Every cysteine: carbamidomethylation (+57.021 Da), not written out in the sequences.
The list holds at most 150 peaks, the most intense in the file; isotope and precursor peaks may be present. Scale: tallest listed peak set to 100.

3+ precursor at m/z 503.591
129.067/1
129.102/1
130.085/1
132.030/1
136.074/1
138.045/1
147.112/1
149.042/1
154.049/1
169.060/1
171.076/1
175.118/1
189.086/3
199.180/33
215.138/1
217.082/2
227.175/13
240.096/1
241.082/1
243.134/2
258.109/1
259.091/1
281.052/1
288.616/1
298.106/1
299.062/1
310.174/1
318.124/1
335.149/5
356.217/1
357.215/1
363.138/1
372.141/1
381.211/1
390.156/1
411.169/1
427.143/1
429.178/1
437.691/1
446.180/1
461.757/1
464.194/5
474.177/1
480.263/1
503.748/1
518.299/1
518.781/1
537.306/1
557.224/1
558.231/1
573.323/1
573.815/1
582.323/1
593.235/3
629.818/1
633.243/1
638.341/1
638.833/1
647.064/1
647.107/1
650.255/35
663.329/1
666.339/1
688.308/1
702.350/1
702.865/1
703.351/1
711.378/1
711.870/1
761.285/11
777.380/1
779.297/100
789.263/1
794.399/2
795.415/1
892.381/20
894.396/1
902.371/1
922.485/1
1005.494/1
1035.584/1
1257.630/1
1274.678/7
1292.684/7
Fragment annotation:
- y(1), 147.112
- y(2), 310.174
- y(3), 381.211
- y(5), 537.306
- y(6), 666.339
- y(7), 794.399
- y(8), 922.485
- y(8)(2+), 461.757
- y(9), 1035.584
- y(9)(2+), 518.299
- y(10)(2+), 582.323
- y(11), 1292.684
- y(12)(2+), 711.378
- b(2), 217.082
- b(4), 474.177
- y(1)-H2O, 129.102
- y(1)-NH3, 130.085
- y(7)-NH3, 777.380
- y(10)-H2O(2+), 573.323
- y(10)-NH3(2+), 573.815
- y(11)-H2O, 1274.678
- y(11)-NH3(2+), 638.341
- y(12)-H2O(2+), 702.350
- y(12)-NH3(2+), 702.865
- a(2), 189.086
- a(3), 318.124
- imm Y, 136.074
Peptide call: SEEQLKQEGVAYK
Confidence: 0.90
Modifications: none
Intensity explained: 13%
Bonds covered: 11 of 12
From protein: Dihydrolipoyl dehydrogenase (Dld, Q9VVL7)
Position in protein: 400-412
Taxon: Drosophila melanogaster
Precursor neutral mass: 1507.751 Da
Order not shown by the fragments: G9-V10
Probable second peptide in the scan: LLEGEECR (2+), giving y(1) 175.118, b(2) 227.175, y(2) 335.149, b(3) 356.217, y(3) 464.194, y(4) 593.235, y(5) 650.255, y(6) 779.297, y(7) 892.381

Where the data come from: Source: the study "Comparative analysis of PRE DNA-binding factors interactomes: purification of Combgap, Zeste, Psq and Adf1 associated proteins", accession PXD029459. The analysed material came from Drosophila melanogaster. Protease for the digest: trypsin. These spectra were measured on Orbitrap Fusion Lumos.